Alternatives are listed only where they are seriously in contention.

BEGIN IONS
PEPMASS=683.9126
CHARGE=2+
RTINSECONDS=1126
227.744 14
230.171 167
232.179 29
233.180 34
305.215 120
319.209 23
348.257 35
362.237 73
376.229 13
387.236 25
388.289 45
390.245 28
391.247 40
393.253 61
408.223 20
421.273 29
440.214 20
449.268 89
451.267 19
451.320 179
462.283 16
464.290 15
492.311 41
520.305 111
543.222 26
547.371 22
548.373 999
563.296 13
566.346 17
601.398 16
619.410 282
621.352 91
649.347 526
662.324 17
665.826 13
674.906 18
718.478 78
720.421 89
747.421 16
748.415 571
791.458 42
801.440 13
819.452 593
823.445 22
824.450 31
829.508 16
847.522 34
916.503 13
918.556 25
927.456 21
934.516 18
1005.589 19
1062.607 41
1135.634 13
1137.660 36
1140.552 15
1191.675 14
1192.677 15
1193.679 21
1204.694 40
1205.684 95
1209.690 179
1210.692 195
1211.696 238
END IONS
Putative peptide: [TMTpro]-GSAEVAPK[TMTpro] (confidence 0.99)
Monoisotopic mass: 1365.8113 Da; Precursor neutral mass: 1365.811 Da; Stretches of unproven order: none
Assignments: 548.373 is y2, 819.452 is b6, 748.415 is b5, 649.347 is b4, 619.410 is y3, 451.320 is y1, 305.215 is tag ion, 520.305 is b3, 621.352 is a4, 449.268 is b2, 720.421 is a5, 718.478 is y4, 362.237 is b1, 791.458 is a6, 492.311 is a3, 847.522 is y5, 421.273 is a2, 918.556 is y6, 1005.589 is y7, 451.267 is y6-NH3^2+, 674.906 is p-H2O^2+, 829.508 is y5-H2O, 601.398 is y3-H2O, 801.440 is b6-H2O, 916.503 is b7

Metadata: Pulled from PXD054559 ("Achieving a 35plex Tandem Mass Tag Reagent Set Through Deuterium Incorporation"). Origin (species): Homo sapiens. Sample conditions: material: cells. Digest: trypsin. Acquired with HCD fragmentation.